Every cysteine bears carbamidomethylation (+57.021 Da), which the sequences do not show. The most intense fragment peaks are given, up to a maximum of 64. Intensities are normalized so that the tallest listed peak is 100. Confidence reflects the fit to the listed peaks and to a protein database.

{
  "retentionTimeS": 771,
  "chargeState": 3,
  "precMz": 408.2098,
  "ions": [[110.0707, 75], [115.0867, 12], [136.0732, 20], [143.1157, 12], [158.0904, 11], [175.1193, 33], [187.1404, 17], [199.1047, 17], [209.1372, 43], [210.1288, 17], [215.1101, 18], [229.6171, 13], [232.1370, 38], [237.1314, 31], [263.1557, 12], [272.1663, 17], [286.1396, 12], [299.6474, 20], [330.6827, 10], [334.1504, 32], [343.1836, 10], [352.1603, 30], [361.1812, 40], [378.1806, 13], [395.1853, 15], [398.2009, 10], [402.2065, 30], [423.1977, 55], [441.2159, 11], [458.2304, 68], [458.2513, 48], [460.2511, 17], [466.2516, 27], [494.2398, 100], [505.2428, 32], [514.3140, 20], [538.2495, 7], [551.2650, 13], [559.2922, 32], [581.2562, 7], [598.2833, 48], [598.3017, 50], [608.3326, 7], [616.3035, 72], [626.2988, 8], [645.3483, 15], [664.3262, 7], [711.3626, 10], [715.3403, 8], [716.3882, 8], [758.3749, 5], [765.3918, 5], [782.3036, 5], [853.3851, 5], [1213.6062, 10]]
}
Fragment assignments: 175.1193 (y1+ +R), 232.1370 (y2+ +G), 361.1812 (y3+ +E), 458.2304 (y4+ +P), 229.6171 (y4++), 559.2922 (y5+ +T), 616.3035 (y6+ +G), 237.1314 (b2+ +HV), 352.1603 (b3+ +D), 423.1977 (b4+ +A), 494.2398 (b5+ +A), 765.3918 (b8+ +IGT), 158.0904 (y1-NH3+), 215.1101 (y2-NH3+), 441.2159 (y4-NH3+), 598.3017 (y6-H2O+), 299.6474 (y6-H2O++), 334.1504 (b3-H2O+), 209.1372 (a2+), 402.2065 (precursor-H2O+++), 286.1396 (int(VDA)), 110.0707 (immonium H)
Shortlist:
- HVDAAIGTPEGR (very strong, 99%)
Chemical formula: C51H83N17O18
Calculated mass: 1221.6102 Da
Precursor error: -2.1 ppm
Share of listed intensity explained: 62%
Cleavages seen: 10 of 11
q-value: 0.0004
Neutral mass: 1221.608 Da
Order taken from the database: H1-V2

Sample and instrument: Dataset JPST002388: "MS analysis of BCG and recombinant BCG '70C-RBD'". Conditions of this sample: organism: Mycobacterium bovis BCG; medium: Sauton medium; extract: SDS-PAGE gel band, in-gel trypsin digest. Proteolytic enzyme: trypsin. Spectra from TripleTOF 5600.